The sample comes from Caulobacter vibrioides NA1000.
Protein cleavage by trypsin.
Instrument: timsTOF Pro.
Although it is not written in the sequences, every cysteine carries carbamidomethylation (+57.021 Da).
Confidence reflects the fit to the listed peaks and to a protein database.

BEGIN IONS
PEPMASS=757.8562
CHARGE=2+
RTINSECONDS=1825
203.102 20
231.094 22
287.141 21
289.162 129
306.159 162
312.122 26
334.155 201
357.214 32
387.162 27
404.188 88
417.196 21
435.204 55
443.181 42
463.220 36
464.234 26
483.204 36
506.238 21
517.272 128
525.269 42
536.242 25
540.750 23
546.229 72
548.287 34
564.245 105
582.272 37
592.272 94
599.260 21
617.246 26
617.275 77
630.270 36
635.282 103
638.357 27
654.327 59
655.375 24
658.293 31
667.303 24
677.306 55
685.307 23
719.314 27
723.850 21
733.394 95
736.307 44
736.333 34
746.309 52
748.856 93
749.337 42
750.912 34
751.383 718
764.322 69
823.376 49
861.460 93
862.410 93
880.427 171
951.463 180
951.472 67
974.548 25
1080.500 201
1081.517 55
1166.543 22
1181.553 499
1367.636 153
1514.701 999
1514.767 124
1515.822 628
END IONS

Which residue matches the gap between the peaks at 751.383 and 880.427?
The step is 129.044; glutamate (E) has residue mass 129.043 and matches it.

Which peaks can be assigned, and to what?
  1514.701 precursor
  751.383 y6
  1181.553 y10
  334.155 b2
  1080.500 y9
  951.463 y8
  880.427 y7
  306.159 a2
  1367.636 y11
  289.162 y2
  517.272 y4
  564.245 b4
  635.282 b5
  748.856 precursor-H2O++
  862.410 y7-H2O
  404.188 y3
  617.275 b5-H2O
  546.229 b4-H2O
  764.322 b6
  654.327 y5
  435.204 b3
  746.309 b6-H2O
  749.337 precursor-NH3++
  582.272 y10-H2O++
  736.333 a6
  387.162 y3-NH3
  417.196 b3-H2O

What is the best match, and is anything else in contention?
FWTEAEPHLDNR (prob. 99%)